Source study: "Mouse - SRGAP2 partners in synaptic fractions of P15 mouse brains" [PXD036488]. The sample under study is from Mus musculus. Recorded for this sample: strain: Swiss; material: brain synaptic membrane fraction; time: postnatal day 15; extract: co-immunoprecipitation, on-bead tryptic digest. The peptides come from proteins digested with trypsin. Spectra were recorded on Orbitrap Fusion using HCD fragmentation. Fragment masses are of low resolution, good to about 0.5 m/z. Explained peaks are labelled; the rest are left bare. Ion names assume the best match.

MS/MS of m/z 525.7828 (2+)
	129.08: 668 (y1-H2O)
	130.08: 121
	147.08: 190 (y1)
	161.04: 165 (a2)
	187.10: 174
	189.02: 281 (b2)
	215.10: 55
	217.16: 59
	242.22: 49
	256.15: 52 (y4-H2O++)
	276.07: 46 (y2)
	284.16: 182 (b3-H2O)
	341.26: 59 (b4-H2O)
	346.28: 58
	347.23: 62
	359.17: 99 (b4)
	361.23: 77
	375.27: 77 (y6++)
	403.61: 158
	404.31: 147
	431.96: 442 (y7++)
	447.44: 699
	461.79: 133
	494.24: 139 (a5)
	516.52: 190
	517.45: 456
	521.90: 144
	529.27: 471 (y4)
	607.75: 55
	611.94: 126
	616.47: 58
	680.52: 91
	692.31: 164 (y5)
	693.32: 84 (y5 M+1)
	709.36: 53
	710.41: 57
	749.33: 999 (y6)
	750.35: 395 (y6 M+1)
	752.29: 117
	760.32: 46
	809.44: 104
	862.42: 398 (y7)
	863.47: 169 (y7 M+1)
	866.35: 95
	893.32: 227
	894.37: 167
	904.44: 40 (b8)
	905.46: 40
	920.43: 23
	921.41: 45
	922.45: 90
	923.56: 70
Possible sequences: {"STIGYPREK": "99%"}
Mods: none | Error: +0.5 ppm | Cleavages seen: 6 of 8 | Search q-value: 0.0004 | Observed mass: 1049.551 Da | Order taken from the database: S1-T2, P6-R7